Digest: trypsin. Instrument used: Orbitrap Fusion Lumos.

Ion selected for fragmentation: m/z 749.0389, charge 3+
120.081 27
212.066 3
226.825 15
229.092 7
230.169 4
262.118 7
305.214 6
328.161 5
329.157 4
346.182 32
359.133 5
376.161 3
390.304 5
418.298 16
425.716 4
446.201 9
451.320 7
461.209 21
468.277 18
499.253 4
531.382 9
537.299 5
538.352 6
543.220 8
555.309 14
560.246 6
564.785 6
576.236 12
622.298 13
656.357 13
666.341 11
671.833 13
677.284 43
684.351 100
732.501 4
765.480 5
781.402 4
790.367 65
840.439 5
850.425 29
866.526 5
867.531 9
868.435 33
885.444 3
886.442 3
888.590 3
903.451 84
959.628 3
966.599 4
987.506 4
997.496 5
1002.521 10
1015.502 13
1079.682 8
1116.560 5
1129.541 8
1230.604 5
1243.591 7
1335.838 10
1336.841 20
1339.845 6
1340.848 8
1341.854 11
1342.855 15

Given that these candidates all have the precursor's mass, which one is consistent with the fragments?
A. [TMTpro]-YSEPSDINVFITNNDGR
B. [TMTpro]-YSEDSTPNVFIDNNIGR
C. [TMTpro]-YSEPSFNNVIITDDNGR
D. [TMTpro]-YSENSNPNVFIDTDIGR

C, [TMTpro]-YSEPSFNNVIITDDNGR. How many b and y ions match? 6 for A, 3 for B, 17 for C and 4 for D.

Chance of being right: 99%
Fragment assignments: 120.08: immonium F, 229.09: internal NN, 262.12: internal FN, 305.21: intact tag, 328.16: internal NNV, 329.16: y3-NH3, 346.18: y3, 376.16: internal FNN, 446.20: internal PSFN, 461.21: y4, 468.28: b1, 537.30: b2-H2O, 555.31: b2, 560.25: internal PSFNN, 576.24: y5, 656.36: a3, 666.34: b3-H2O, 677.28: y6, 684.35: b3, 781.40: b4, 790.37: y7, 840.44: a5, 850.43: b5-H2O, 868.44: b5, 885.44: y8-H2O, 886.44: y8-H2O 13C, 903.45: y8, 987.51: a6, 997.50: b6-H2O, 1002.52: y9, 1015.50: b6, 1116.56: y10, 1129.54: b7, 1230.60: y11, 1243.59: b8